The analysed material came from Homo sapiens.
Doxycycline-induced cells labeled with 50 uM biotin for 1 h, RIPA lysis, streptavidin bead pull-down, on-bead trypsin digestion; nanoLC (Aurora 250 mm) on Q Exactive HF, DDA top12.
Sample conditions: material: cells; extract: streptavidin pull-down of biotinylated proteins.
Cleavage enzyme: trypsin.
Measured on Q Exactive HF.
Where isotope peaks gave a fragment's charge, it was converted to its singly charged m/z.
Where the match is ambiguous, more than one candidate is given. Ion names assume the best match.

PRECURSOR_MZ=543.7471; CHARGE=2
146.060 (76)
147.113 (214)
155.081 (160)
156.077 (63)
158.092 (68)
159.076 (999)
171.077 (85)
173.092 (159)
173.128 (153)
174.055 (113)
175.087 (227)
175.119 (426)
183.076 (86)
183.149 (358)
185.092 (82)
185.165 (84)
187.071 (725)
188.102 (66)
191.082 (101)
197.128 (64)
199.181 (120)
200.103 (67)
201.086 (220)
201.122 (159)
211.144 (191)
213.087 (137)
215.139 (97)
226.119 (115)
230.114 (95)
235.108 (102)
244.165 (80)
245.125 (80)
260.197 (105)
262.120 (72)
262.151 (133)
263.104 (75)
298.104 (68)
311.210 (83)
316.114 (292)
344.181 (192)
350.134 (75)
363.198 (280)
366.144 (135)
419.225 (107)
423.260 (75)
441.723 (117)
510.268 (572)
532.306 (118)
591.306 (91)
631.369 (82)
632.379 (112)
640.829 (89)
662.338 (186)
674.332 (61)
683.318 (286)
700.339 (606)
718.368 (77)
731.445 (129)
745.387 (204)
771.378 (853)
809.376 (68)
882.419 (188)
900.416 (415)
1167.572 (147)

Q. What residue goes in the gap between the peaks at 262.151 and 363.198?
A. The spacing of 101.047 matches threonine (T), whose residue mass is 101.048.

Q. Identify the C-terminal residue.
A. It is arginine (R).

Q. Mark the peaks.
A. 175.12: y1 +R; 262.15: y2 +S; 363.20: y3 +T; 510.27: y4 +F; 700.34: y5 +W[+3.9949]; 771.38: y6 +A; 900.42: y7 +E; 187.07: b2 +DA; 316.11: b3 +E; 158.09: y1-NH3; 245.13: y2-NH3; 683.32: y5-NH3; 298.10: b3-H2O; 159.08: a2; 173.09: int. AE-CO; 183.08: int. AE-H2O; 201.09: int. AE; 262.12: int. AW[+3.9949]

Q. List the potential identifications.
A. DAEAW[+3.9949]FTSR
Probability correct: 0.90

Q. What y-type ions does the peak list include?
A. y1, y2, y3, y4, y5, y6 and y7.